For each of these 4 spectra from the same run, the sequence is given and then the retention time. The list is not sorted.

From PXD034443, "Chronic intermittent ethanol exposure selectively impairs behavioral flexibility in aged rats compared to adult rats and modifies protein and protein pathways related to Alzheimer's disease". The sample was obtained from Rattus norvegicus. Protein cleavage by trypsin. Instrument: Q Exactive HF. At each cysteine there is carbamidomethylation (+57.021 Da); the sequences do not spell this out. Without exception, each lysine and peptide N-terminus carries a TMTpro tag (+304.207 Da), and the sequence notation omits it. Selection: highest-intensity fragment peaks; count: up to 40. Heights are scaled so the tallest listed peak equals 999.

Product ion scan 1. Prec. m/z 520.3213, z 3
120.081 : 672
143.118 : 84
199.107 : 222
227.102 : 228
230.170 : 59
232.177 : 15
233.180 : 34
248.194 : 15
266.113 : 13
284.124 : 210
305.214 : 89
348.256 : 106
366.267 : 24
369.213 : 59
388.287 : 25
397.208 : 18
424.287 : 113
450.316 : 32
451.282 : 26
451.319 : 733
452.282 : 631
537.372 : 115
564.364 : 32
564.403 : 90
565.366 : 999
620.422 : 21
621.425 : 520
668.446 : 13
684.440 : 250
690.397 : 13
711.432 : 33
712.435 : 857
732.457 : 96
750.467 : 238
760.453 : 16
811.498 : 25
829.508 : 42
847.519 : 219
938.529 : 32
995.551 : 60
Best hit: FLFPEGIK
Estimated confidence: 99%
Explained peaks: 120.081 F immonium | 199.107 int. PE-28 | 227.102 int. PE | 266.113 int. PEG-18 | 284.124 int. PEG | 305.214 whole tag | 397.208 int. PEGI | 424.287 a1 | 451.319 y1 | 452.282 b1 | 537.372 a2 | 564.403 y2 | 565.366 b2 | 621.425 y3 | 684.440 a3 | 712.435 b3 | 732.457 y4-18 | 750.467 y4 | 829.508 y5-18 | 847.519 y5 | 938.529 b5 | 995.551 b6
Recorded at 86.5 min

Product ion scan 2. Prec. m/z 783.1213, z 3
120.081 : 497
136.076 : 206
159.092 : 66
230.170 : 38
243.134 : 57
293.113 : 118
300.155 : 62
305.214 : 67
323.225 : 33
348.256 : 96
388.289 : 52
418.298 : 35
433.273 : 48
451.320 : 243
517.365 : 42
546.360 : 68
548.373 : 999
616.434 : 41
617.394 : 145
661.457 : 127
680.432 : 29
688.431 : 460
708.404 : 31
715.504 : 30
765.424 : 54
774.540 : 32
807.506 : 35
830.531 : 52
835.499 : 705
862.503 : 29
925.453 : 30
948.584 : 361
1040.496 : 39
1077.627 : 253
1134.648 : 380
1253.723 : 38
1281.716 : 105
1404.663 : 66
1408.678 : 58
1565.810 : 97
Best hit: QLAAFLEGFYEIIPK
Estimated confidence: 99%
Explained peaks: 120.081 F immonium | 136.076 Y immonium | 243.134 int. LE | 293.113 int. YE | 300.155 int. LEG | 305.214 whole tag | 433.273 b1 | 451.320 y1 | 546.360 b2 | 548.373 y2 | 617.394 b3 | 661.457 y3 | 688.431 b4 | 774.540 y4 | 807.506 a5 | 835.499 b5 | 948.584 b6 | 1077.627 b7 | 1134.648 b8 | 1253.723 a9 | 1281.716 b9
Recorded at 105.9 min

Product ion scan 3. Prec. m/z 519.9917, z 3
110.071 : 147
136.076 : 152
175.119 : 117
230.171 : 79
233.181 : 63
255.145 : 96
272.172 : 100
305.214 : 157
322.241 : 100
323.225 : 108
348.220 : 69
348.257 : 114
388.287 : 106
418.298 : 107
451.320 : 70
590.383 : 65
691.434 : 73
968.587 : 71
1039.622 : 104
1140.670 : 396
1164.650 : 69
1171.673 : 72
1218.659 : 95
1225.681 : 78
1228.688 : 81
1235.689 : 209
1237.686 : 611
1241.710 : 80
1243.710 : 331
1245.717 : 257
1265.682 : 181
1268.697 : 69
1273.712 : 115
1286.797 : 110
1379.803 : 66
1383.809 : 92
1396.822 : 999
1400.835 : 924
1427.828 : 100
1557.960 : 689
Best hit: ITATYKPR
Estimated confidence: 99%
Explained peaks: 136.076 Y immonium | 175.119 y1 | 255.145 y2-17 | 272.172 y2 | 305.214 whole tag | 418.298 b1 | 590.383 b3 | 691.434 b4 | 968.587 y5 | 1039.622 y6 | 1140.670 y7 | 1286.797 b6 | 1557.960 precursor
Recorded at 38.5 min

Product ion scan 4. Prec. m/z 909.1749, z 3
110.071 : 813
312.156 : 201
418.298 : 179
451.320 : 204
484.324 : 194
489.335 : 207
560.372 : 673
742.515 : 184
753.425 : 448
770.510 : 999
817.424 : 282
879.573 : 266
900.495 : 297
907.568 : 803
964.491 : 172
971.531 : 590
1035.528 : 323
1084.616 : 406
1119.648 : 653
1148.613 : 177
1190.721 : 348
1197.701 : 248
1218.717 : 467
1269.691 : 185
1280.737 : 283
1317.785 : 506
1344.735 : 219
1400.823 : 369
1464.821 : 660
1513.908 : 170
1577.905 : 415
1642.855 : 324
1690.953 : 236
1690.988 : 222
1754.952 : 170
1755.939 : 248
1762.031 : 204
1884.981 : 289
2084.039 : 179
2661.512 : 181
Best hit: LAAPIHPDVVM(+15.99)LIAFPGDILM(+15.99)R
Estimated confidence: 99%
Explained peaks: 110.071 H immonium | 312.156 int. PDV | 418.298 b1 | 484.324 y4-64 | 489.335 b2 | 560.372 b3 | 742.515 a5 | 753.425 y7-64 | 770.510 b5 | 817.424 y7 | 879.573 a6 | 900.495 y8-64 | 907.568 b6 | 964.491 y8 | 971.531 y9-64 | 1035.528 y9 | 1084.616 y10-64 | 1119.648 b8 | 1148.613 y10 | 1190.721 a9 | 1197.701 y11-64 | 1218.717 b9 | 1317.785 b10 | 1344.735 y12-64 | 1400.823 b11-64 | 1464.821 b11 | 1513.908 b12-64 | 1577.905 b12 | 1690.988 b13 | 1754.952 y16-64 | 1762.031 b14
Recorded at 99.5 min